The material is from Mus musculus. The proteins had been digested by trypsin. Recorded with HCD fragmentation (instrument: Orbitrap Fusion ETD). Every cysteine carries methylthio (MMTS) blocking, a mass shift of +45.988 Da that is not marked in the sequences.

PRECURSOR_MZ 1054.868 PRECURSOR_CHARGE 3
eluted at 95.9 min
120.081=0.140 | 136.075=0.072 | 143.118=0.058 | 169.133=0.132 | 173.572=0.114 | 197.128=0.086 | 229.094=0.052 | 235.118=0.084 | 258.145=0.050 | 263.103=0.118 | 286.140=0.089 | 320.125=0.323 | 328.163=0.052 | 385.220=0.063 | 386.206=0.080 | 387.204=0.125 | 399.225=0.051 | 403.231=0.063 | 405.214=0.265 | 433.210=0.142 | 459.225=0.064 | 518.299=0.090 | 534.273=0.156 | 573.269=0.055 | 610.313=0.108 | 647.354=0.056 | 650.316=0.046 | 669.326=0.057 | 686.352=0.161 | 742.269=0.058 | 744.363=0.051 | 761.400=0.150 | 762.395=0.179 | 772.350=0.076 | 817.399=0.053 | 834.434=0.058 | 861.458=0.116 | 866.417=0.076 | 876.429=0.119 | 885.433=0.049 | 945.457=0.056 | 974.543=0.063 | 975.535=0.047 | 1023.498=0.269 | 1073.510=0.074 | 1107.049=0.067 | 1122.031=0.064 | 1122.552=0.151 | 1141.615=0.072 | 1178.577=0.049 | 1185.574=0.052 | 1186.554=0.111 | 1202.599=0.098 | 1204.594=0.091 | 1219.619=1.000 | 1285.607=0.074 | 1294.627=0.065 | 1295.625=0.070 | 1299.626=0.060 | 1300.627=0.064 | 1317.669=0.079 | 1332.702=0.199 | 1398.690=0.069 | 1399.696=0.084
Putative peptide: FDGILGM(+15.99)GYPHISVNNVLPVFDNLMQQK (strong, 90%)
Modifications: oxidation on M7; Calculated mass: 3161.5678 Da; Matched intensity: 65%; Measured neutral mass: 3161.582 Da; Residues the ladder does not order: F1-D2, L5-N16, P19-V20, Q26-K28
Peak labels: y3 = 403.231; y4 = 534.273; y5 = 647.354; y6 = 761.400; y7 = 876.429; y8 = 1023.498; y10 = 1219.619; y10(2+) = 610.313; y11 = 1332.702; b2 = 263.103; b3 = 320.125; b4 = 433.210; b16(2+) = 866.417; y2-17 = 258.145; y3-18 = 385.220; y3-17 = 386.206; y10-17 = 1202.599; y23-17(2+) = 1300.627; b7-64 = 686.352; b12-18 = 1299.626; b12-18(2+) = 650.316; a4 = 405.214; int PV-28 = 169.133; int PV = 197.128; int NN = 229.094; int PH = 235.118; int DGI = 286.140; int VNN = 328.163; int DGIL = 399.225; int PVFD = 459.225; int PVFDN = 573.269; imm. F = 120.081; imm. Y = 136.075